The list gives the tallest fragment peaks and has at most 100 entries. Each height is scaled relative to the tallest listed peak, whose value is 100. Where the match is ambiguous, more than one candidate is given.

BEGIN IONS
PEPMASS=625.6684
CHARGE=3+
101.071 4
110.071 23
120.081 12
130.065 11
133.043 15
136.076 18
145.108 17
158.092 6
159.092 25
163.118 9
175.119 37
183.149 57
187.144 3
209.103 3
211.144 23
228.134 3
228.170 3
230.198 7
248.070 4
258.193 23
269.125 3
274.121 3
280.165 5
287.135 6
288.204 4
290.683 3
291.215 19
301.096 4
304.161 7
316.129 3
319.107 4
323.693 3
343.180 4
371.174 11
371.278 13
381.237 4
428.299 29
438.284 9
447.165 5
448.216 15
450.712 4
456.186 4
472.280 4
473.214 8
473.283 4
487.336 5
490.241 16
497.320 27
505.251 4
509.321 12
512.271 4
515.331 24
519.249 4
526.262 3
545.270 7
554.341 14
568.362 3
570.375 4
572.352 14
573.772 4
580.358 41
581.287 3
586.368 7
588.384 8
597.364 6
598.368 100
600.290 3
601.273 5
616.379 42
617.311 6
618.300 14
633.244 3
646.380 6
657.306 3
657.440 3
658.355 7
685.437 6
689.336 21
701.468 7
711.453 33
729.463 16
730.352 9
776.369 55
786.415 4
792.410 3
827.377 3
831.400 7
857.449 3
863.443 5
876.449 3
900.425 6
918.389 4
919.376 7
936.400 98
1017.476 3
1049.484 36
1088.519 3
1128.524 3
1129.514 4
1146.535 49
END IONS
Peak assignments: imm Q = 101.071, imm C(cam) = 133.043, tag ion = 145.108, y1-NH3 = 158.092, imm W = 159.092, y1 = 175.119, int(IP-CO) = 183.149, int(IP) = 211.144, a1 = 230.198, int(C(+57.02)S) = 248.070, b1 = 258.193, int(LC(+57.02)) = 274.121, y2-NH3 = 287.135, int(C(+57.02)SA-H2O) = 301.096, y2 = 304.161, int(WE) = 316.129, int(C(+57.02)SA) = 319.107, int(PLC(+57.02)) = 371.174, b2 = 371.278, b3 = 428.299, int(C(+57.02)SAQ) = 447.165, y3-NH3 = 473.214, a4 = 487.336, y3 = 490.241, b4-H2O = 497.320, b4 = 515.331, y9^2 = 573.772, a5 = 588.384, b5-H2O = 598.368, y4-H2O = 600.290, y4-NH3 = 601.273, b5 = 616.379, y4 = 618.300, int(PLC(+57.02)SAQ) = 657.306, y5 = 689.336, a6 = 701.468, b6-H2O = 711.453, b6 = 729.463, y6 = 776.369, y7-H2O = 918.389, y7-NH3 = 919.376, y7 = 936.400, y8 = 1049.484, y9-H2O = 1128.524, y9-NH3 = 1129.514, y9 = 1146.535
Best hit: (+144.10)-LLGSTIPLC(+57.02)SAQWER (confident)
Matched intensity: 70%; Bonds covered: 14 of 14; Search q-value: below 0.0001; Source protein: Carnitine O-palmitoyltransferase 1, liver isoform (Cpt1a, P97742); Residues: 296-310

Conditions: Sample from Mus musculus. The peptides come from proteins digested with trypsin. Which instrument? Q Exactive.